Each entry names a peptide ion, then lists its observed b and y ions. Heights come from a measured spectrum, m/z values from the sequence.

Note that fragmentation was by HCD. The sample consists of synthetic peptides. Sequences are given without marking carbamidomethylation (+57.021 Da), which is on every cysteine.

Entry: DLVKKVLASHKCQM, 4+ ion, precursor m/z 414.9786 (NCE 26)
861.371(2) [y7]
790.333(3) [y6]
703.301(2) [y5]
683.445(2) [b6]
665.360(4) [y11++]
601.313(27) [y10++]
584.377(9) [b5]
566.242(5) [y4]
546.332(2) [b10++]
537.265(13) [y9++]
514.627(13) [y13+++]
503.285(7) [b13+++]
487.731(43) [y8++]
476.932(100) [y12+++]
460.599(4) [b12+++]
443.909(18) [y11+++]
438.148(1) [y3]
431.189(21) [y7++]
407.256(2) [b11+++]
401.211(3) [y10+++]
398.768(1) [b7++]
395.670(7) [y6++]
364.557(2) [b10+++]
358.513(5) [y9+++]
352.154(3) [y5++]
342.226(8) [b6++]
328.187(3) [b3]
325.490(1) [y8+++]
278.117(1) [y2]
229.118(19) [b2]
150.058(17) [y1]

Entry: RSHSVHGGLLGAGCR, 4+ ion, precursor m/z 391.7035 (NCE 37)
818.402(7) [b8]
704.359(2) [b6]
633.314(4) [y6]
567.300(53) [b5]
520.230(69) [y5]
468.231(11) [b4]
466.246(12) [b9++]
463.208(16) [y4]
409.704(100) [b8++]
392.171(95) [y3]
381.199(55) [b3]
366.194(1) [y11+++]
352.683(34) [b6++]
335.150(10) [y2]
284.154(2) [b5++]
254.465(1) [b7+++]
244.140(2) [b2]
235.458(6) [b6+++]
234.619(2) [b4++]
196.589(1) [y3++]
175.119(36) [y1]
168.078(1) [y2++]

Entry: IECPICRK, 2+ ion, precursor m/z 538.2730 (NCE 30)
962.455(16) [y7]
833.412(61) [y6]
673.381(100) [y5]
576.329(6) [y4]
481.731(23) [y7++]
463.245(8) [y3]
417.210(88) [y6++]
403.165(22) [b3]
337.194(11) [y5++]
303.214(3) [y2]
243.134(37) [b2]
147.113(3) [y1]

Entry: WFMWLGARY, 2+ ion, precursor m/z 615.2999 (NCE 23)
1043.513(14) [y8]
896.445(100) [y7]
765.404(51) [y6]
764.359(10) [b5]
651.275(10) [b4]
579.325(35) [y5]
524.763(10) [b8++]
466.241(48) [y4]
465.195(19) [b3]
448.726(5) [y7++]
338.182(4) [y2]
334.155(61) [b2]
182.081(10) [y1]

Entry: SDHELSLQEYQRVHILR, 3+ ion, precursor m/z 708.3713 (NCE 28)
1039.469(3) [b9]
974.997(3) [b16++]
961.024(12) [y15++]
918.455(3) [b15++]
910.427(3) [b8]
892.494(97) [y14++]
861.913(4) [b14++]
827.973(100) [y13++]
771.431(75) [y12++]
727.915(22) [y11++]
671.373(13) [y10++]
669.284(5) [b6]
607.344(6) [y9++]
582.252(19) [b5]
542.822(12) [y8++]
538.346(1) [y4]
469.168(38) [b4]
340.125(34) [b3]
288.203(1) [y2]
203.066(3) [b2]
175.119(18) [y1]

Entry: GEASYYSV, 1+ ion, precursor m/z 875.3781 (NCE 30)
758.299(10) [b7]
671.267(13) [b6]
531.245(7) [y4]
508.204(43) [b5]
368.182(36) [y3]
345.140(71) [b4]
258.108(100) [b3]
205.118(41) [y2]
187.071(78) [b2]
118.086(4) [y1]

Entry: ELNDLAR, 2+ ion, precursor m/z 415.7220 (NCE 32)
701.394(6) [y6]
588.310(100) [y5]
474.267(52) [y4]
359.240(75) [y3]
246.156(71) [y2]
243.134(5) [b2]
175.119(47) [y1]

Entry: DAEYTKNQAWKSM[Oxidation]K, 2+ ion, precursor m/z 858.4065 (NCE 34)
1237.636(10) [y10]
1136.588(14) [y9]
1021.458(12) [b9]
1008.493(22) [y8]
950.421(8) [b8]
822.363(11) [b7]
800.893(10) [y13++]
766.392(13) [y6]
765.375(7) [y12++]
711.836(14) [b12++]
700.853(21) [y11++]
695.354(22) [y5]
619.322(15) [y10++]
580.225(17) [b5]
568.798(9) [y9++]
509.275(29) [y4]
479.177(17) [b4]
381.180(62) [y3]
316.114(100) [b3]
294.148(20) [y2]
187.071(49) [b2]
147.113(16) [y1]